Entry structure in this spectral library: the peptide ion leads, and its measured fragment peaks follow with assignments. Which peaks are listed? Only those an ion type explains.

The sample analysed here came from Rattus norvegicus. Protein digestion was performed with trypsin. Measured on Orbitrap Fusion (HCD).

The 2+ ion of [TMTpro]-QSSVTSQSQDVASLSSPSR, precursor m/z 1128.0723
(433.273 999) b(1)
(903.489 770) y(9)
(607.337 493) b(3)
(342.177 453) y(3)-17
(706.405 447) b(4)
(359.204 349) y(3)
(405.278 336) a(1)
(1119.570 336) parent-17^2+
(520.305 320) b(2)
(305.215 313) cleaved tag
(807.453 249) b(5)
(533.268 242) y(5)
(175.119 229) y(1)
(678.411 218) a(4)
(733.384 210) y(7)
(446.236 210) y(4)
(804.421 209) y(8)
(1234.609 181) y(12) isotope
(589.326 142) b(3)-18
(1233.607 141) y(12)
(646.352 141) y(6)
(1353.664 136) b(10) isotope
(1352.661 135) b(10)
(1549.743 125) y(15)
(688.396 114) b(4)-18
(894.486 112) b(6)
(1019.518 110) y(10) isotope
(1018.516 110) y(10)
(1022.544 110) b(7)
Certainty: 0.99